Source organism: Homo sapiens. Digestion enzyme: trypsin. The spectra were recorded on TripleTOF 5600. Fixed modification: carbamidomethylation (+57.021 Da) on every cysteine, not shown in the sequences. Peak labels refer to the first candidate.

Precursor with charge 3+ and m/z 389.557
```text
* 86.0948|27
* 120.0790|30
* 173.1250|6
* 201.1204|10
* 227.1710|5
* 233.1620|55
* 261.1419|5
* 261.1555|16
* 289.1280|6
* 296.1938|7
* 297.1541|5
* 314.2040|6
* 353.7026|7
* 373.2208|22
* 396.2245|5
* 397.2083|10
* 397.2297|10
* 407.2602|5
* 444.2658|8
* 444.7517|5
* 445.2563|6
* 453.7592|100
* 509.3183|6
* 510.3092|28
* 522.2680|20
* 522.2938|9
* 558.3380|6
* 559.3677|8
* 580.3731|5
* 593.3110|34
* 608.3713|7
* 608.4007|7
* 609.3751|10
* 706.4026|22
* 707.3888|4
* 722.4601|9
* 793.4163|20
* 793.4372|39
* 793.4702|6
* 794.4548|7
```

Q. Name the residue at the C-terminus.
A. Lysine, written K.

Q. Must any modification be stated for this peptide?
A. None.

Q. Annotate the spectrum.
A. 453.7592 = y8++ | 233.1620 = a2 | 593.3110 = y5 | 120.0790 = imm F | 510.3092 = y9++ | 86.0948 = imm L/I | 706.4026 = y6 | 522.2680 = y4 | 793.4163 = y7 | 261.1555 = b2 | 397.2083 = y7++ | 353.7026 = y6++ | 297.1541 = y5++ | 444.7517 = y8-H2O++

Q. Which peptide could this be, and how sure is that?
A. FILSLASCKK (almost certain)

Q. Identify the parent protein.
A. RNA cytidine acetyltransferase (NAT10, Q9H0A0), residues 187 to 196.

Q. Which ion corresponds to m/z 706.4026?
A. m/z 706.4026 is assigned as y6, that is, the last 6 residues (LASCKK), charge 1+.

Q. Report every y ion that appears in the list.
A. y4, y5, y6, y7, y8 and y9.

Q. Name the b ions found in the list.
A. b2.